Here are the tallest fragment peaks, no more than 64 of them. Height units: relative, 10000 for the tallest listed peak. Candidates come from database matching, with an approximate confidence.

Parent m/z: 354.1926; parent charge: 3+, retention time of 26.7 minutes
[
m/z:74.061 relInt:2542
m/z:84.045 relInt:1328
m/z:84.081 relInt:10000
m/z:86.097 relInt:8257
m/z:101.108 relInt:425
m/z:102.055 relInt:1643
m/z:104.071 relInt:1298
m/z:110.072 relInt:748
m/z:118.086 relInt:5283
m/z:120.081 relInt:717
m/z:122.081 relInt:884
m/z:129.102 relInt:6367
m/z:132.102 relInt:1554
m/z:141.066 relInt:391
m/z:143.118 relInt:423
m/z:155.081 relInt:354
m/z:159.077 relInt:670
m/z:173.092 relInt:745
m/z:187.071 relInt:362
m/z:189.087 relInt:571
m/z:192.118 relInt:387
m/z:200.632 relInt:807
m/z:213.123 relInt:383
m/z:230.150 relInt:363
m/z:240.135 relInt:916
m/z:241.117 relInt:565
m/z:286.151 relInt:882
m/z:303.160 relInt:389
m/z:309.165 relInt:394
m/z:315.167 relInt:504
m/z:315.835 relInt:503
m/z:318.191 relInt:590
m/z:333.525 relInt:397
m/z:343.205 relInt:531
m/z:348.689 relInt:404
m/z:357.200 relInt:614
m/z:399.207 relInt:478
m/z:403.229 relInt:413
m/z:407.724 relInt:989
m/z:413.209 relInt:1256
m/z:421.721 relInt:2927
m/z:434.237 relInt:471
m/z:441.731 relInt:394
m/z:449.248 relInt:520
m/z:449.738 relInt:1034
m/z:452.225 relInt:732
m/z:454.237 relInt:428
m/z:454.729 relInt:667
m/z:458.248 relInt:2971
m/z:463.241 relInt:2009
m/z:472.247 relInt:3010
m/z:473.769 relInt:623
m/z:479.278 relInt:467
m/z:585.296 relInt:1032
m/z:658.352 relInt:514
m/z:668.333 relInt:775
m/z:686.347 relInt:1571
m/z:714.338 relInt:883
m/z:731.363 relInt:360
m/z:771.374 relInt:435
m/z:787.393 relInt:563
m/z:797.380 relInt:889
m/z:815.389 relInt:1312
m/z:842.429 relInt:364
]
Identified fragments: 84.081 immonium K-NH3, 86.097 immonium L/I, 118.086 y1, 472.247 b8 2+, 421.721 b7 2+, 74.061 immonium T, 463.241 b8-H2O 2+, 102.055 immonium E, 84.045 immonium E-H2O, 413.209 b7-NH3 2+, 240.135 b2-H2O, 357.200 b6 2+, 241.117 b2-NH3, 315.167 b3, 101.108 a1, 348.689 b6-NH3 2+, 842.429 b7, 230.150 a2
Leading candidate: KEGIREETV
Confidence in the match: 95%
Mods: none; Chemical formula: C44H77N13O17; Calculated mass: 1059.5560 Da; Mass error: -0.1 ppm; Intensity explained: 52%; Bond coverage: 4 of 8; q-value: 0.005; Protein match: Proteasome subunit beta type-1 (PSMB1, P20618); Organism: Homo sapiens; Precursor neutral mass: 1059.556 Da

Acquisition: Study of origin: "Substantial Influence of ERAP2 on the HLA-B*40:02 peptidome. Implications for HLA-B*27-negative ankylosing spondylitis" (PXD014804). The sample analysed here came from Homo sapiens. Conditions of this sample: strain: HMy2.C1R transfected with HLA-B*40:02; material: B lymphoblastoid cells; extract: HLA class I-bound peptides (W6/32 immunoaffinity, acid elution). Which protease was used? None; the peptides were measured undigested. Tandem mass spectra were obtained on Q Exactive by means of HCD fragmentation.